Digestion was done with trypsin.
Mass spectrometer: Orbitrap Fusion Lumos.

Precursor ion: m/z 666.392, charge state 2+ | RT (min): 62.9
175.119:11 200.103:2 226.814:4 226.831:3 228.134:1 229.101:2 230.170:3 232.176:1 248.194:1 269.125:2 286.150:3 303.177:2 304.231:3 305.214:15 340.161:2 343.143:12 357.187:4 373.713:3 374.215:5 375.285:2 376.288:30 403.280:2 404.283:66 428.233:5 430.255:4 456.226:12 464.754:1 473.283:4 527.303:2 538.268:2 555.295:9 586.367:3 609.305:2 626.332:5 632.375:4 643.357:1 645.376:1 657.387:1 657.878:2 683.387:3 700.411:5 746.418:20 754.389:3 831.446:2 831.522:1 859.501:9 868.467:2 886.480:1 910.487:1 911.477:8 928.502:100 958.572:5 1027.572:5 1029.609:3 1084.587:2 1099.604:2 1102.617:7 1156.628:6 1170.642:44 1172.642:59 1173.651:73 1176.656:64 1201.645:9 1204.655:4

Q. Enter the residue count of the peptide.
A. Length: 9 residues.

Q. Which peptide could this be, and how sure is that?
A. (tmtpro)-VPMNIVAQR
Assignment confidence: very high

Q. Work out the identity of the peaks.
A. 175.119 is y1, 303.177 is y2, 374.215 is y3, 473.283 is y4, 586.367 is y5, 700.411 is y6, 831.446 is y7, 928.502 is y8, 464.754 is y8(2+), 404.283 is b1, 632.375 is b3, 746.418 is b4, 859.501 is b5, 958.572 is b6, 1029.609 is b7, 286.150 is y2-NH3, 357.187 is y3-NH3, 683.387 is y6-NH3, 911.477 is y8-NH3, 376.288 is a1, 657.387 is p-H2O(2+), 657.878 is p-NH3(2+), 200.103 is int AQ, 228.134 is int NI, 229.101 is int PM, 343.143 is int PMN, 456.226 is int PMNI, 555.295 is int PMNIV, 626.332 is int PMNIVA, 305.214 is intact tag

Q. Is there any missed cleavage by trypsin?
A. No, none.

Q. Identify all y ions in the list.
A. y1, y2, y3, y4, y5, y6, y7 and y8.